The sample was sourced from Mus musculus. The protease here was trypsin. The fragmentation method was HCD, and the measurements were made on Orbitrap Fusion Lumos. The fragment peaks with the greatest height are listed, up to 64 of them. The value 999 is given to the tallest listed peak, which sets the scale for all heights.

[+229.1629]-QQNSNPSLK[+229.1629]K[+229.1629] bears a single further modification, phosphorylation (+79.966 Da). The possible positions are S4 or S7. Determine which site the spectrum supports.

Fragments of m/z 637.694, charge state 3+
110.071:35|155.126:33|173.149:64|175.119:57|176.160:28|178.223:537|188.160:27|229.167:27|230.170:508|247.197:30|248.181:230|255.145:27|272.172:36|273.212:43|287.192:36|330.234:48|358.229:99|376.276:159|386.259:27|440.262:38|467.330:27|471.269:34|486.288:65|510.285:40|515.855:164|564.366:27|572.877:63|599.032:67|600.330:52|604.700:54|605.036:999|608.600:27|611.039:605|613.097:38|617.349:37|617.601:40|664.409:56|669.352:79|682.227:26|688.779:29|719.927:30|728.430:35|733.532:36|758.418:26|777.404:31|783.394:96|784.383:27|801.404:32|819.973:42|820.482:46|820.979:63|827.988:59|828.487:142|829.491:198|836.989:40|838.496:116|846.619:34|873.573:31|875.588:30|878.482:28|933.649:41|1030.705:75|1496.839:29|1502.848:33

Evidence: y5^2 at 515.855, y6^2 at 572.877 and y5 at 1030.705. Fits S4. Does not fit S7. Site = S4; peptide = [+229.1629]-QQNS[+79.9663]NPSLK[+229.1629]K[+229.1629].

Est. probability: 99%
Peak assignments: 376.276 -> y1 +K[+229.1629] | 733.532 -> y2 +K[+229.1629] | 846.619 -> y3 +L | 933.649 -> y4 +S | 467.330 -> y4^2 | 1030.705 -> y5 +P | 515.855 -> y5^2 | 572.877 -> y6^2 +N | 358.229 -> b1 +[+229.1629]-Q | 486.288 -> b2 +Q | 600.330 -> b3 +N | 564.366 -> y6-NH3^2 | 664.409 -> y8-H3PO4^2 | 669.352 -> b4-H3PO4 | 783.394 -> b5-H3PO4 | 330.234 -> a1 | 605.036 -> precursor-H3PO4^3 | 230.170 -> tag ion